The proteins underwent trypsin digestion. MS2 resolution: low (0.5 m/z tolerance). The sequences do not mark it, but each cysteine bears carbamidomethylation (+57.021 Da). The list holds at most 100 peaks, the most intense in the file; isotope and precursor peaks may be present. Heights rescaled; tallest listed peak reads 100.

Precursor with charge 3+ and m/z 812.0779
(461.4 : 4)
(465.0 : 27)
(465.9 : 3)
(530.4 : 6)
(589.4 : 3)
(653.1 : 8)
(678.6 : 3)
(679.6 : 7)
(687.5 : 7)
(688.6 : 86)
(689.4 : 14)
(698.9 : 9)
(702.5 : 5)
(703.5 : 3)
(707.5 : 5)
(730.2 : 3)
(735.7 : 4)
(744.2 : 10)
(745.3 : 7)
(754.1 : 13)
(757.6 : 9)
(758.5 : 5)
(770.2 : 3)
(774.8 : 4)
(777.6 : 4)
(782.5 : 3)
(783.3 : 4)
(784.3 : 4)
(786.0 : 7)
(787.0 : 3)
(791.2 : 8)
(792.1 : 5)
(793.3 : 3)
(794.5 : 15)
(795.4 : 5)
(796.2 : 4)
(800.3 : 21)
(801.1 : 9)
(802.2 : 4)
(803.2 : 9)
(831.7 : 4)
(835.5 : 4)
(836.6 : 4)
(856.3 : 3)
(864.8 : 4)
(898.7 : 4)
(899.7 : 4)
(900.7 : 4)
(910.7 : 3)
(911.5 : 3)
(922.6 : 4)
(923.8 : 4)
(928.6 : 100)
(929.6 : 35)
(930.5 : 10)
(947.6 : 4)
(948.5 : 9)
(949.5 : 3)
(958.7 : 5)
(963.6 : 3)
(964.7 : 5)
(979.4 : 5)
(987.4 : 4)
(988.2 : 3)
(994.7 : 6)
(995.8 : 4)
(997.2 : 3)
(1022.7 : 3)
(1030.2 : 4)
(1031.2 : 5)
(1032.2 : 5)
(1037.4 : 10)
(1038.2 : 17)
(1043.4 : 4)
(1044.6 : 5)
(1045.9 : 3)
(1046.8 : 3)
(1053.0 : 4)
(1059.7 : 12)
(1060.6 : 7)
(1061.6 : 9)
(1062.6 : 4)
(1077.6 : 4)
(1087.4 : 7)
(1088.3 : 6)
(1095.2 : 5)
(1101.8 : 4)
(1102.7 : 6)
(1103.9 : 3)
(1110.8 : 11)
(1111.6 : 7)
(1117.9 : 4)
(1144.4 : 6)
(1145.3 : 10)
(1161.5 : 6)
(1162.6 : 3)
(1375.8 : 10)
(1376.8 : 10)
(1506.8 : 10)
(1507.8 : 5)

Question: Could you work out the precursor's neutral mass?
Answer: It is 2433.212 Da, since (m/z − 1.00728) × 3 gives that value.

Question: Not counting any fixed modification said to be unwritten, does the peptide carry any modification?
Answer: No, there is none to report.

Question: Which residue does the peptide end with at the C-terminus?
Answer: Residue: lysine (K).

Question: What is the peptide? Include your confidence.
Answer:
  TIEYEAQLIENAMPELQSNIK: high

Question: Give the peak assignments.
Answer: y4 at 461.4; y5 at 589.4; y6 at 702.5; y8 at 928.6; y8++ at 465.0; y9 at 1059.7; y12++ at 687.5; y13++ at 744.2; y14++ at 800.3; y17++ at 964.7; y19++ at 1110.8; b6 at 707.5; b7 at 835.5; b8 at 948.5; b9 at 1061.6; b11++ at 653.1; b12 at 1375.8; b12++ at 688.6; b13 at 1506.8; b13++ at 754.1; y8-NH3 at 911.5; b9-NH3 at 1044.6; y8 isotope at 929.6; b8 isotope at 949.5; y9 isotope at 1060.6; b9 isotope at 1062.6; b12 isotope at 1376.8; b13 isotope at 1507.8

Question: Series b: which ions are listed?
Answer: b6, b7, b8, b9, b11, b12 and b13.

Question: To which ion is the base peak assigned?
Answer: m/z 928.6 is assigned as y8, that is, the last 8 residues (PELQSNIK), charge 1+.

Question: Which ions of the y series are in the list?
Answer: y4, y5, y6, y8, y9, y12, y13, y14, y17 and y19.

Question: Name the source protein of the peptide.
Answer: Malate dehydrogenase, mitochondrial (A0A8W8K8K1), residues 312 to 332 (shared; other genes: 10).